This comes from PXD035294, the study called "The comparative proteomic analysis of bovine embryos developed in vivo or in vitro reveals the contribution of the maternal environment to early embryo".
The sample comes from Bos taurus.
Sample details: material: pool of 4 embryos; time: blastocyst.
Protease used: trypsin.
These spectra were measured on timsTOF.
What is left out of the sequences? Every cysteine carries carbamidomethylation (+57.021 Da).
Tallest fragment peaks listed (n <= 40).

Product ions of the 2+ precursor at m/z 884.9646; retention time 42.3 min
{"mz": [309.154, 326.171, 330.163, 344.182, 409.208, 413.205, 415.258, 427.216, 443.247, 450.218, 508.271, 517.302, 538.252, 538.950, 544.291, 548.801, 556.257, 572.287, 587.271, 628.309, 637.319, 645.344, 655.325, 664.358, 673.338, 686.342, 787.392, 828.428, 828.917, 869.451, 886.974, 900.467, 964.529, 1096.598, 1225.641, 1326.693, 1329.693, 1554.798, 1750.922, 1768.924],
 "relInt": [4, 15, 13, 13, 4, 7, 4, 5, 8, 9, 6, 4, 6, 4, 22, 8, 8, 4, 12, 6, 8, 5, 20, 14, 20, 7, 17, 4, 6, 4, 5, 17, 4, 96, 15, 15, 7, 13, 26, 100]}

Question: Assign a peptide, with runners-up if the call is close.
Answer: LTEVTEPVLTVHSESK
Assignment confidence: 99%

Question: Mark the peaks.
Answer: 326.171 b3-H2O | 330.163 int. TEV | 344.182 b3 | 427.216 int. VTEP | 443.247 b4 | 450.218 y4 | 544.291 b5 | 548.801 y10++ | 587.271 y5 | 645.344 a6 | 655.325 b6-H2O | 673.338 b6 | 686.342 y6 | 787.392 y7 | 828.428 y15++ | 869.451 b8 | 900.467 y8 | 964.529 b9-H2O | 1096.598 y10 | 1225.641 y11 | 1326.693 y12 | 1554.798 y14 | 1768.924 p

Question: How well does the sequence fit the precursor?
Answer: The m/z should be 884.9700 in theory, so the error is -6.1 ppm.